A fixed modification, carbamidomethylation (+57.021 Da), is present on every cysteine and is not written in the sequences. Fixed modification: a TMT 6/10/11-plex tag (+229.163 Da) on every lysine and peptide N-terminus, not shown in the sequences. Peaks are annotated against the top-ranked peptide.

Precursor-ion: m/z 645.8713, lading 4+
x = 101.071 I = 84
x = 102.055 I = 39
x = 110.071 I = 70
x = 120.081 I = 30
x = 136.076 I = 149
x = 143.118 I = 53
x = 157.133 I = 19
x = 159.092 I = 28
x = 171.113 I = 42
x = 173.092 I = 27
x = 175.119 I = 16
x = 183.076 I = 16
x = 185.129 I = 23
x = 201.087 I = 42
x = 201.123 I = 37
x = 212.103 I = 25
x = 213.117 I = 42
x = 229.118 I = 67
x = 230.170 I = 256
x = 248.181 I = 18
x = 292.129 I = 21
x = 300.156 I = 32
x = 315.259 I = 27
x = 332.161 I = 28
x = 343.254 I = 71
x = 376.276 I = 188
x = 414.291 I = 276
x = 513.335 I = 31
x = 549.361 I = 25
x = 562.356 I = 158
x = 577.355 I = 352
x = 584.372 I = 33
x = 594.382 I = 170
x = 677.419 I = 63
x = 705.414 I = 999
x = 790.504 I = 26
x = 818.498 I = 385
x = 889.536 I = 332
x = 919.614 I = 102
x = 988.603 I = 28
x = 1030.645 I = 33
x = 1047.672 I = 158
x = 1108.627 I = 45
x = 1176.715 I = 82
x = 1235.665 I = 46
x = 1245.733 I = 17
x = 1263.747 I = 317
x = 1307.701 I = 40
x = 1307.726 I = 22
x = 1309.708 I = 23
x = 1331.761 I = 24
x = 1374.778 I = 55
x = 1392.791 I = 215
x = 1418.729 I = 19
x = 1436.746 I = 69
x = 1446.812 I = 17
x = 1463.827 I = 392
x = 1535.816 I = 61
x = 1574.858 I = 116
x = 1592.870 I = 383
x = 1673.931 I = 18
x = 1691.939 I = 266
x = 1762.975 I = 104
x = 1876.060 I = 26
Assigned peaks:
m/z 101.071: imm(Q)
m/z 102.055: imm(E)
m/z 136.076: imm(Y)
m/z 143.118: AV-CO internal
m/z 157.133: LA-CO internal
m/z 159.092: imm(W)
m/z 171.113: AV internal
m/z 173.092: EA-CO internal
m/z 183.076: EA-H2O internal
m/z 185.129: LA internal
m/z 201.087: EA internal
m/z 201.123: VE-CO internal
m/z 229.118: VE internal
m/z 230.170: intact tag
m/z 292.129: YQ internal
m/z 300.156: AVE internal
m/z 315.259: a1
m/z 343.254: b1
m/z 376.276: y1
m/z 414.291: b2
m/z 549.361: a3
m/z 562.356: y2
m/z 577.355: b3
m/z 677.419: a4
m/z 705.414: b4
m/z 790.504: a5
m/z 818.498: b5
m/z 889.536: b6
m/z 919.614: y3
m/z 988.603: b7
m/z 1030.645: y4-NH3
m/z 1047.672: y4
m/z 1176.715: y5
m/z 1245.733: y6-H2O
m/z 1263.747: y6
m/z 1374.778: y7-H2O
m/z 1392.791: y7
m/z 1446.812: y8-NH3
m/z 1463.827: y8
m/z 1574.858: y9-H2O
m/z 1592.870: y9
m/z 1673.931: y10-H2O
m/z 1691.939: y10
m/z 1762.975: y11
m/z 1876.060: y12
Likeliest peptide: IAYQLAVEAESEQKWK
How sure: near certain, 99%
PTMs: only the fixed ones
Formula: C110[13C]12H193N24[15N]3O33
Theoretical neutral mass: 2579.4568 Da
Mass error: -0.3 ppm
Explained intensity: 88%
Protein match: Coatomer subunit beta' (COPB2, P35606)
Position in protein: 656-671
Organism: Homo sapiens
Measured neutral mass: 2579.456 Da

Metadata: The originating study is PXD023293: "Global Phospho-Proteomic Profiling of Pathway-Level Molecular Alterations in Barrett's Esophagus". Taxon: Homo sapiens. The sample: material: esophageal biopsy; multiplexed: Barrett's esophagus, paired adjacent normal and non-Barrett's control biopsies. Protease used: trypsin. The instrument was Q Exactive HF-X. The peak lists were processed by MaxQuant, which moves fragments of known charge to their 1+ m/z.